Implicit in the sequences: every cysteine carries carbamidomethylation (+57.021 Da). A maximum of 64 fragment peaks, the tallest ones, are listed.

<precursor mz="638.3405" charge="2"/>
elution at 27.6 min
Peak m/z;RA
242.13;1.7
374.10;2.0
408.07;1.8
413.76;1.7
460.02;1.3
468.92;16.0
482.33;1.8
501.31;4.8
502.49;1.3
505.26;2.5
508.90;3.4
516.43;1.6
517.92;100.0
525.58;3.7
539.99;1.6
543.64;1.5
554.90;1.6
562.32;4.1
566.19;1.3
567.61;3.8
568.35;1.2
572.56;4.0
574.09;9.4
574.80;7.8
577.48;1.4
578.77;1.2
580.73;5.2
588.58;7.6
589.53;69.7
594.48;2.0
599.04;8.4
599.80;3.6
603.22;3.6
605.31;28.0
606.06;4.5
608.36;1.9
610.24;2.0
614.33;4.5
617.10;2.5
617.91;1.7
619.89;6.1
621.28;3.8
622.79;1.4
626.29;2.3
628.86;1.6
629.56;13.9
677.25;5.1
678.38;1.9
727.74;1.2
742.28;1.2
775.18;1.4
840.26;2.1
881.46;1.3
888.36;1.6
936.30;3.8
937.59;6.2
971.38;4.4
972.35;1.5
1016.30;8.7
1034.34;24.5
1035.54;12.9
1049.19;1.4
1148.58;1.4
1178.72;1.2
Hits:
1. KLPPTAS[+79.9663]PVSAK, 85%
2. KLPPT[+79.9663]ASPVSAK, 10%
Same sequence; the site is what is uncertain.
Chemical formula: C54H95N14O19P
Monoisotopic mass: 1274.6636 Da
Mass error: +2.3 ppm
Bond coverage: 6 of 11
Taxon: Mus musculus
Neutral mass: 1274.666 Da
Ions assigned for the first candidate:
  468.92 y10-H3PO4 2+
  501.31 y5
  502.49 y5 isotope
  517.92 y10 2+
  574.09 y11 2+
  589.53 parent-H3PO4 2+
  629.56 parent-H2O 2+
  677.25 b7-H3PO4
  678.38 b7-H3PO4 isotope
  742.28 y8-H3PO4
  840.26 y8
  936.30 y10-H3PO4
  937.59 y9
  971.38 b9
  972.35 b9 isotope
  1016.30 y10-H2O
  1034.34 y10
  1035.54 y10 isotope

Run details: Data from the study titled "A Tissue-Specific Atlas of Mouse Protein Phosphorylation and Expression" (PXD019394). In terms of species, the sample is from Mus musculus. Recorded for this sample: run type: fraction series; material: testis; extract: phosphopeptides, SCX-IMAC enrichment; fraction: 10. The sample was digested using trypsin. These are CID spectra acquired on LTQ Orbitrap. Fragments were measured at unit resolution, so match them within 0.5 m/z.